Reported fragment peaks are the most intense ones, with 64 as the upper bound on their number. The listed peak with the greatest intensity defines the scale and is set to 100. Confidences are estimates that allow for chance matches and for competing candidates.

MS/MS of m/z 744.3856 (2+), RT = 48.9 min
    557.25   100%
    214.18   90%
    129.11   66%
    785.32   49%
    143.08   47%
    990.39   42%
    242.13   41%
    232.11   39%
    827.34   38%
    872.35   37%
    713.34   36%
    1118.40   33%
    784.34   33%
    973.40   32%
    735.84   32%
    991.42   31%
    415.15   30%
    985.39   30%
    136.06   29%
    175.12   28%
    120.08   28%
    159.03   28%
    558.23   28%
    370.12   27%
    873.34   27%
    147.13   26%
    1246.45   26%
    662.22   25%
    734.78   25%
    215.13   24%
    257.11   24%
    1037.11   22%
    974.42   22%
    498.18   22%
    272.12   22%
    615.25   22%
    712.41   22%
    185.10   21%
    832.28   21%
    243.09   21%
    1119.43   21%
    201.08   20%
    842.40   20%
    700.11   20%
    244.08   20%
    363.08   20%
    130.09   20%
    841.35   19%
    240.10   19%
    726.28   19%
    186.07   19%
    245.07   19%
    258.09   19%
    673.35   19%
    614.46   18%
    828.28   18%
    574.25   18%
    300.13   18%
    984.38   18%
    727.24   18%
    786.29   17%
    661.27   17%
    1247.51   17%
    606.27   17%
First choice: (cam)-ALQQYNGVPLDGR (90%)
Modifications: carbamidomethylation on the N-terminus | Elemental formula: C64H102N20O21 | Monoisotopic mass: 1486.7528 Da | Matched intensity: 46% | Neutral mass: 1486.757 Da
What each peak is: 175.12: y1+ +R, 232.11: y2+ +G, 557.25: y5+ +PLD, 713.34: y7+ +GV, 827.34: y8+ +N, 990.39: y9+ +Y, 1118.40: y10+ +Q, 1246.45: y11+ +Q, 129.11: b1+ +(cam)-A, 242.13: b2+ +L, 370.12: b3+ +Q, 498.18: b4+ +Q, 661.27: b5+ +Y, 832.28: b7+ +NG, 973.40: y9-NH3+, 214.18: a2+, 136.06: Y immonium, 558.23: y5+ 13C, 828.28: y8+ 13C, 974.42: y9-NH3+ 13C, 991.42: y9+ 13C, 1119.43: y10+ 13C, 1247.51: y11+ 13C

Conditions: The sample was prepared from Exaiptasia diaphana. Recorded for this sample: material: host tissue fraction (symbionts removed). The protease here was trypsin. Precursors were fragmented using HCD; instrument: Orbitrap Fusion Lumos. Fragment tolerance: 0.5 m/z.